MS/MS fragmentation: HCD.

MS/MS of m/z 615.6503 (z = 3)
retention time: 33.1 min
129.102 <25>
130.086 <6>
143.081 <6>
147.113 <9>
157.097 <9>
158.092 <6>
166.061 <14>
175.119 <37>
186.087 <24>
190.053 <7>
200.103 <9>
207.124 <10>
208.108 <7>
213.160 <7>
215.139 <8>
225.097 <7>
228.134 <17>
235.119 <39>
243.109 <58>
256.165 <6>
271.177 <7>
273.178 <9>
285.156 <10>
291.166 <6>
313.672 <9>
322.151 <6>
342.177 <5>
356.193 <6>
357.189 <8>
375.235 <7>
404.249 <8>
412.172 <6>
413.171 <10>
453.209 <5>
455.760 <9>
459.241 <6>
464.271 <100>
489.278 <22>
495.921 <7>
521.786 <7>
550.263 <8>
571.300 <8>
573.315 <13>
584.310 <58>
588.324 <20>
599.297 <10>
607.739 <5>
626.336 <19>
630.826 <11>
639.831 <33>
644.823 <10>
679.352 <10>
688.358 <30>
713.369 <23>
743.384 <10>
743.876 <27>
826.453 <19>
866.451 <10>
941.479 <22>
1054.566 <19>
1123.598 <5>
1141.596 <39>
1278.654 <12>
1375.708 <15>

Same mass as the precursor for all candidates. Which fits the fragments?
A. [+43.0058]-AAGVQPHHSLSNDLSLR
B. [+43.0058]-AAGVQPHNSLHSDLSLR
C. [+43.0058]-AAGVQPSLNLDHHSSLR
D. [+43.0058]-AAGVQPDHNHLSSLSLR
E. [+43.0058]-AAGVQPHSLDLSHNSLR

[+43.0058]-AAGVQPHSLDLSHNSLR, candidate E. b and y ions matched: 11 for A, 12 for B, 9 for C, 9 for D and 19 for E.

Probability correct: 0.99
Identified fragments: {"y1": 175.119, "y3": 375.235, "y4": 489.278, "y5": 626.336, "y5(2+)": 313.672, "y6": 713.369, "y6(2+)": 357.189, "y7": 826.453, "y8": 941.479, "y9": 1054.566, "y10": 1141.596, "y10(2+)": 571.300, "y11": 1278.654, "y11(2+)": 639.831, "y12": 1375.708, "y12(2+)": 688.358, "b2": 186.087, "b3": 243.109, "b4": 342.177, "y2-NH3": 271.177, "y11-H2O(2+)": 630.826, "y12-H2O(2+)": 679.352, "y13-H2O(2+)": 743.384, "y13-NH3(2+)": 743.876, "b3-H2O": 225.097, "b5-NH3": 453.209, "b6-NH3": 550.263, "a2": 158.092, "int(GV-CO)": 129.102, "int(GV)": 157.097, "int(PH-CO)": 207.124, "int(VQ)": 228.134, "int(PH)": 235.119, "int(GVQ)": 285.156, "int(PHS)": 322.151, "int(AGVQ)": 356.193}